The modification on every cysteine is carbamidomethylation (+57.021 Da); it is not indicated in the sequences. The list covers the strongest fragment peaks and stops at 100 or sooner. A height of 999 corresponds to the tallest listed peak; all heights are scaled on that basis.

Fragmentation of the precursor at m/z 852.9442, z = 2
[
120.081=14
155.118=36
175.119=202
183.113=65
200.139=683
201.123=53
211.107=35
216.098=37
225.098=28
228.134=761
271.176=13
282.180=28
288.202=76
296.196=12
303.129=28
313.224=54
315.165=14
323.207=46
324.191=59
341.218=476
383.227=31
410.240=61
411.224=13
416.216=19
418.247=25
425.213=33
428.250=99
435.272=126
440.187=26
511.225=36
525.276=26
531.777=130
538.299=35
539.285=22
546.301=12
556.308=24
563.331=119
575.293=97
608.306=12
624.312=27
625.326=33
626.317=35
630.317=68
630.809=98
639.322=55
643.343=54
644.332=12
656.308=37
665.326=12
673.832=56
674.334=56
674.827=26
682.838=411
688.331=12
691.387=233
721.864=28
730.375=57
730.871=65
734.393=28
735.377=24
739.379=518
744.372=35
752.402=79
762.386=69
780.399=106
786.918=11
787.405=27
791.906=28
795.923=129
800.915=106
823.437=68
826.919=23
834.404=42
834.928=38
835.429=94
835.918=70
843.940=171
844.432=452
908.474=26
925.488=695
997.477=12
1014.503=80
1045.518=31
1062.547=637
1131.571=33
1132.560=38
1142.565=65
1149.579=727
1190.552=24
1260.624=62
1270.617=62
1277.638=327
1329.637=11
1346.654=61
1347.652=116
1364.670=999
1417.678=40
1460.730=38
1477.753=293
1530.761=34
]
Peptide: NLLSQSHAYQQFLR
Probability: 99%
Other contenders: n/a
Chemical formula: C76H117N23O22
Monoisotopic mass: 1703.8744 Da
Share of listed intensity explained: 91%
Cleavages seen: 12 of 13
Protein: Spectrin beta chain, non-erythrocytic 1 (SPTBN1, Q01082)
Taxon: Homo sapiens
Measured neutral mass: 1703.874 Da
Stretches of unproven order: A8-Y9
Interpreted peaks:
175.119  y_1 +R
288.202  y_2 +L
435.272  y_3 +F
563.331  y_4 +Q
691.387  y_5 +Q
925.488  y_7 +AY
1062.547  y_8 +H
531.777  y_8++
1149.579  y_9 +S
575.293  y_9++
1277.638  y_10 +Q
639.322  y_10++
1364.670  y_11 +S
682.838  y_11++
1477.753  y_12 +L
739.379  y_12++
795.923  y_13++ +L
228.134  b_2 +NL
341.218  b_3 +L
428.250  b_4 +S
556.308  b_5 +Q
643.343  b_6 +S
780.399  b_7 +H
1014.503  b_9 +AY
1142.565  b_10 +Q
1270.617  b_11 +Q
1417.678  b_12 +F
1530.761  b_13 +L
271.176  y_2-NH3
418.247  y_3-NH3
546.301  y_4-NH3
1045.518  y_8-NH3
1131.571  y_9-H2O
1132.560  y_9-NH3
630.317  y_10-H2O++
630.809  y_10-NH3++
1346.654  y_11-H2O
1347.652  y_11-NH3
673.832  y_11-H2O++
1460.730  y_12-NH3
730.375  y_12-H2O++
730.871  y_12-NH3++
786.918  y_13-H2O++
787.405  y_13-NH3++
211.107  b_2-NH3
323.207  b_3-H2O
324.191  b_3-NH3
410.240  b_4-H2O
411.224  b_4-NH3
538.299  b_5-H2O
539.285  b_5-NH3
625.326  b_6-H2O
626.317  b_6-NH3
762.386  b_7-H2O
834.404  b_8-NH3
997.477  b_9-NH3
200.139  a_2
313.224  a_3
752.402  a_7
843.940  p-H2O++
844.432  p-NH3++
183.113  int(LS-H2O)
201.123  int(LS)
216.098  int(SQ)
225.098  int(SH)
303.129  int(SQS)
416.216  int(LSQS)
440.187  int(SQSH)
120.081  Imm-F
674.334  y_11-H2O++ isotope

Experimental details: The sample originates from Homo sapiens. The sample: run type: fraction series; strain: Hep3B; material: cells; health: hepatocellular carcinoma; method: Q Exactive, data-dependent LC-MS/MS; fraction: fraction 15. The method of fragmentation was HCD.